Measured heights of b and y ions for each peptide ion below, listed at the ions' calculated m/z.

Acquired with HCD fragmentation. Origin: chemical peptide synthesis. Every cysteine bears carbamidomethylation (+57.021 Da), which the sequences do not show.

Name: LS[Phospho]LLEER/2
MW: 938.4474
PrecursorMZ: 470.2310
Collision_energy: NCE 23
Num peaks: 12
175.12 12 y1
273.65 6 y4 2+
281.09 42 b2
304.16 45 y2
330.19 9 y5 2+
394.17 11 b3
433.20 80 y3
507.26 7 b4
546.29 100 y4
636.30 3 b5
659.37 80 y5
826.37 56 y6

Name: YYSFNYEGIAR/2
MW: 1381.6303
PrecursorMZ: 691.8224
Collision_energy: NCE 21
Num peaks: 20
175.12 4 y1
246.16 12 y2
327.13 55 b2
359.24 2 y3
414.17 19 b3
416.26 15 y4
485.24 1 y8 2+
528.76 10 y9 2+
545.30 20 y5
561.23 2 b4
610.29 11 y10 2+
675.28 5 b5
708.37 19 y6
822.41 26 y7
838.34 3 b6
967.38 2 b7
969.48 21 y8
1056.51 100 y9
1137.49 2 b9
1219.57 5 y10

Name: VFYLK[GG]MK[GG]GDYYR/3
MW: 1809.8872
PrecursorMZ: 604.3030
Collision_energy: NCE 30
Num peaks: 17
175.12 13 y1
247.14 52 b2
338.18 9 y2
410.21 14 b3
458.22 12 y6 2+
501.25 24 y3
523.29 2 b4
523.74 17 y7 2+
644.81 98 y8 2+
673.29 80 y5
701.35 66 y9 2+
782.88 100 y10 2+
856.42 27 y11 2+
915.43 42 y6
1046.47 59 y7
1288.61 13 y8
1401.69 3 y9